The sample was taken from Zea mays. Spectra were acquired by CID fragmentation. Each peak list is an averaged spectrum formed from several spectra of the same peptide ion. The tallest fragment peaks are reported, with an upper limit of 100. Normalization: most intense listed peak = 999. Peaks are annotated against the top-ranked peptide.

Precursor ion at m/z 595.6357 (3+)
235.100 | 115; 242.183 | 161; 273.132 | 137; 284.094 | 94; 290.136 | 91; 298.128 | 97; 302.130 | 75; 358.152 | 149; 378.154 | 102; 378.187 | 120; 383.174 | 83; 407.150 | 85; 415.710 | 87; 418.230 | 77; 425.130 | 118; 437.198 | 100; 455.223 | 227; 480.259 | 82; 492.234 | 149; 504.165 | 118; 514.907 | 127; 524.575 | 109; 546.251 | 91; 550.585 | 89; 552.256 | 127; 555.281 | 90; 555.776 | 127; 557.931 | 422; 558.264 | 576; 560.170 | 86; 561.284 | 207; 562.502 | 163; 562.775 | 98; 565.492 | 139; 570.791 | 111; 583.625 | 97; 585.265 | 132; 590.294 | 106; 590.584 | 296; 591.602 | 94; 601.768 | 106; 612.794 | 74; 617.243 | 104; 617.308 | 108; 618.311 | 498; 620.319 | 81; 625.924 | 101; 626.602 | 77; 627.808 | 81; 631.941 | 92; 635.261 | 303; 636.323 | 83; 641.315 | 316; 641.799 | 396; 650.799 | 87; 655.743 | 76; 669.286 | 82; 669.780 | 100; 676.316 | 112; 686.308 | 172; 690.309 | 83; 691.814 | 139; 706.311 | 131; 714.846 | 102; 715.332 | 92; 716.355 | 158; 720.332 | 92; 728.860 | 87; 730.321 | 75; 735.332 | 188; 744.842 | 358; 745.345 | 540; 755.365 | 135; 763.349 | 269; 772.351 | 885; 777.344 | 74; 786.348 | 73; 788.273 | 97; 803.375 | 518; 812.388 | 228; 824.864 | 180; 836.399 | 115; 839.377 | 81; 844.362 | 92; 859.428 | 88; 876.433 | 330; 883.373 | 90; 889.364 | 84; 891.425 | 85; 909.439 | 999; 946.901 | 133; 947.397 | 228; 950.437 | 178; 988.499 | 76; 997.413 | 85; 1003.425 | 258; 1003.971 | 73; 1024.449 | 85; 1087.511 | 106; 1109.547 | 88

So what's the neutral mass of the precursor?
It is 1783.885 Da, since (m/z − 1.00728) × 3 gives that value.

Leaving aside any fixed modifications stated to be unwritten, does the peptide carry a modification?
No modification to report.

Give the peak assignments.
[(242.183, "b2"), (290.136, "y2"), (378.187, "y7 2+"), (407.150, "int. FGDS"), (455.223, "y9 2+"), (555.281, "y11 2+"), (557.931, "y16 3+"), (558.264, "y16 3+ M+1"), (561.284, "b5"), (612.794, "b12 2+"), (618.311, "y6"), (641.315, "b13 2+"), (676.316, "b6"), (706.311, "y14-NH3 2+"), (714.846, "y14 2+"), (745.345, "b7-H2O"), (755.365, "y7"), (763.349, "b7"), (772.351, "y15 2+"), (812.388, "y8"), (836.399, "y16 2+"), (876.433, "b8"), (891.425, "y9-H2O"), (909.439, "y9"), (1109.547, "y11")]

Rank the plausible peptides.
IKDFGDSIPGHGGITDR (near certain, 99%)